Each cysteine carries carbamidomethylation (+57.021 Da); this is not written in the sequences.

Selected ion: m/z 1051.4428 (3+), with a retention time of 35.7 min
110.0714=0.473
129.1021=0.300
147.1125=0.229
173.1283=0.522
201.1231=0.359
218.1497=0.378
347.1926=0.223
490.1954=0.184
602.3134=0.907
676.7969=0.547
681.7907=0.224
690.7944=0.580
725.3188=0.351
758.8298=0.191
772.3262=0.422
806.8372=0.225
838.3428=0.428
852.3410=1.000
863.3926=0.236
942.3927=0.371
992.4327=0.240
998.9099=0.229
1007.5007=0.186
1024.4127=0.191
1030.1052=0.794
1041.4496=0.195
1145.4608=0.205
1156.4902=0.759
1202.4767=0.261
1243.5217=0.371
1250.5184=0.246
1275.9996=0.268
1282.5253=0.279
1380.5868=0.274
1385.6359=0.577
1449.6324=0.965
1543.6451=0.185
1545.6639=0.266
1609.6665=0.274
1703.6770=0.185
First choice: SLECVSHEVDSHYCPSCLENM(ox)PSAEAK
Probability correct: 99%
PTMs: oxidation on M21
Formula: C128H198N36O49S4
Mass error: +2.4 ppm
Cleavages seen: 17 of 26
Measured neutral mass: 3151.307 Da
Fragment assignments:
m/z 852.3410: b14^2+
m/z 1449.6324: y13
m/z 602.3134: y6
m/z 1030.1052: p-64^3+
m/z 1156.4902: b10
m/z 690.7944: b12^2+
m/z 1385.6359: y13-64
m/z 676.7969: y12^2+
m/z 173.1283: a2
m/z 110.0714: immonium H
m/z 772.3262: b13^2+
m/z 218.1497: y2
m/z 942.3927: b8
m/z 1243.5217: b11
m/z 201.1231: b2
m/z 725.3188: y13^2+
m/z 129.1021: y1-18
m/z 1282.5253: y22^2+
m/z 1380.5868: b12
m/z 1609.6665: y14
m/z 1275.9996: b21^2+
m/z 1545.6639: y14-64
m/z 1202.4767: b20^2+
m/z 1250.5184: y22-64^2+
m/z 992.4327: y9
m/z 863.3926: y8
m/z 147.1125: y1
m/z 998.9099: y17^2+
m/z 681.7907: b12-18^2+
m/z 347.1926: y3
m/z 1145.4608: b19^2+
m/z 1543.6451: b13
m/z 1703.6770: b14
m/z 490.1954: b4

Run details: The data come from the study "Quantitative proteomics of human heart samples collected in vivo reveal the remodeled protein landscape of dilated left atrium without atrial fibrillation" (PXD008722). Organism: Homo sapiens. Sample conditions: material: right atrium biopsy; clinical group: mitral valve regurgitation; fraction: 11. Proteins were subjected to digestion with trypsin. Instrument: Q Exactive; fragmentation: HCD.